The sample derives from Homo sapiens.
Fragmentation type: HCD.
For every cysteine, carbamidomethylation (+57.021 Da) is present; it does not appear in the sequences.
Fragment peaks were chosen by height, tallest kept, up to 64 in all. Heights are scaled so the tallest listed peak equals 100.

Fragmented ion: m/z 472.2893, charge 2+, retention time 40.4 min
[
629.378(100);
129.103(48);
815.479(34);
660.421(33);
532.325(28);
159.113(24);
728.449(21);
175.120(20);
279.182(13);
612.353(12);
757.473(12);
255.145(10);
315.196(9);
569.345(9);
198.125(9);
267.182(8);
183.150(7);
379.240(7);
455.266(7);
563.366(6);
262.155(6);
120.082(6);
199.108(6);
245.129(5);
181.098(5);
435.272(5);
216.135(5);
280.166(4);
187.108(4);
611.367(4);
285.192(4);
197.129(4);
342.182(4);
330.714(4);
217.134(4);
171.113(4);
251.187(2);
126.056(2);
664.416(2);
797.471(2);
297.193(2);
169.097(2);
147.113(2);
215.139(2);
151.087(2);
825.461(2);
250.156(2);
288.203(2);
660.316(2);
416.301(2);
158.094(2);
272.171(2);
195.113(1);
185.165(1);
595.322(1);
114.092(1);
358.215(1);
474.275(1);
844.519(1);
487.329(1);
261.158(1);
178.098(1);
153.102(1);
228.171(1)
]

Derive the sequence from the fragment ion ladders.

The precursor ion at m/z 472.2893 carries charge 2+, so its neutral mass is 942.564 Da.

The y series is read from the C-terminus and starts from water plus a proton (19.018):
y1 175.120: +156.102 = R
y2 288.203: +113.083 = L/I
y3 435.272: +147.069 = F
y4 532.325: +97.053 = P
y5 629.378: +97.053 = P
y6 728.449: +99.071 = V
y7 815.479: +87.030 = S
From the final y ion to the full peptide (MH+): 128.09 = K

Calculated mass 942.565 Da; matched peptide KSVPPFLR. These steps cannot tell L from I.

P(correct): 99%
Assignments: y1+ = 175.12, y2+ = 288.20, y3+ = 435.27, y4+ = 532.33, y5+ = 629.38, y5++ = 315.20, y6+ = 728.45, y7+ = 815.48, b2+ = 216.14, y1-NH3+ = 158.09, y5-NH3+ = 612.35, y7-H2O+ = 797.47, b2-H2O+ = 198.13, b2-NH3+ = 199.11, b3-H2O+ = 297.19, int(SV-CO) = 159.11, int(SV-H2O) = 169.10, int(SV) = 187.11, int(PP) = 195.11, int(VP) = 197.13, int(PF-CO) = 217.13, int(PF) = 245.13, int(PPF) = 342.18, int(PFL) = 358.22, int(PPFL) = 455.27, imm(F) = 120.08